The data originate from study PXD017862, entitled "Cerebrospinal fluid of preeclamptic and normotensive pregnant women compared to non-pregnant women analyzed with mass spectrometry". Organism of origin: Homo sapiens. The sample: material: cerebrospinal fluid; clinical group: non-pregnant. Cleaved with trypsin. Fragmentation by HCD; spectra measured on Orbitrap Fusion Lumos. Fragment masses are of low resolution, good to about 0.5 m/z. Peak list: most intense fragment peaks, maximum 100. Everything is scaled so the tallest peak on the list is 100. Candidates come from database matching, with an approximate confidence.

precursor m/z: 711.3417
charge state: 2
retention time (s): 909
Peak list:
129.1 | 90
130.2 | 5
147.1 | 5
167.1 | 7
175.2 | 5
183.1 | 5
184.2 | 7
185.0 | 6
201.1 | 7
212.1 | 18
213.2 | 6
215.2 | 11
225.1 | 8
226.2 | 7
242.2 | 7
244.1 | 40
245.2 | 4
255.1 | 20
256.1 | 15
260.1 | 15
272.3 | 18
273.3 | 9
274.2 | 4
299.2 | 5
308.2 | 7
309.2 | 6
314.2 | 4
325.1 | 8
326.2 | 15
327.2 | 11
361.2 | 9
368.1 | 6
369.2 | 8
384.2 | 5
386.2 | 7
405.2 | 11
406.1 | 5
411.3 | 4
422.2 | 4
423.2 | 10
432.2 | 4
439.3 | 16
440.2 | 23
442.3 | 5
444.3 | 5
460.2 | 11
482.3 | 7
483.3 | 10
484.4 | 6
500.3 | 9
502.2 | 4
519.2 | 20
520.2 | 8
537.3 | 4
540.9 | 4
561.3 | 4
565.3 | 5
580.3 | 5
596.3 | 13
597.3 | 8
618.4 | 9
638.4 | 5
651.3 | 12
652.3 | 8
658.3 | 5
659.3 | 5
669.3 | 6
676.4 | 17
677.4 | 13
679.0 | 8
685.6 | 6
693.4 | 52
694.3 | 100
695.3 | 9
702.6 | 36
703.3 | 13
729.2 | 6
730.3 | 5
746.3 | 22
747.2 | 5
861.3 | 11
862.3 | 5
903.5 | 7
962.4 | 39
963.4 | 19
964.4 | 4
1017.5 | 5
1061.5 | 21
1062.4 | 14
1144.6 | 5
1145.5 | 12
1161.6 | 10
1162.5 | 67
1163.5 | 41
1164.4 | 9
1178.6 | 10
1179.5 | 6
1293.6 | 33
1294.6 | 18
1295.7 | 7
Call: KMTVTDQVN[Deamidated]C[Carbamidomethyl]PK
Match probability: 98%
Modifications: deamidation on N9 and carbamidomethylation on C10 | Chemical formula: C58H100N16O21S2 | Theoretical neutral mass: 1420.6690 Da | Precursor error: -0.1 ppm | Matched intensity: 49% | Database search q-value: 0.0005 | Residues whose order the peaks leave open: N9-C10
Peak identities:
- 129.1: y(1)-H2O
- 147.1: y(1)
- 242.2: b(2)-H2O
- 244.1: y(2)
- 260.1: b(2)
- 361.2: b(3)
- 386.2: y(3)-H2O
- 432.2: a(4)
- 442.3: b(4)-H2O
- 460.2: b(4)
- 502.2: y(4)-NH3
- 519.2: y(4)
- 520.2: y(4) M+1
- 561.3: b(5)
- 618.4: y(5)
- 658.3: b(6)-H2O
- 659.3: b(6)-NH3
- 676.4: b(6)
- 702.6: precursor-H2O^2
- 729.2: y(6)-NH3
- 746.3: y(6)
- 747.2: y(6) M+1
- 861.3: y(7)
- 862.3: y(7) M+1
- 903.5: b(8)
- 962.4: y(8)
- 963.4: y(8) M+1
- 1061.5: y(9)
- 1062.4: y(9) M+1
- 1144.6: y(10)-H2O
- 1145.5: y(10)-NH3
- 1162.5: y(10)
- 1163.5: y(10) M+1
- 1178.6: b(10)
- 1179.5: b(10) M+1
- 1293.6: y(11)
- 1294.6: y(11) M+1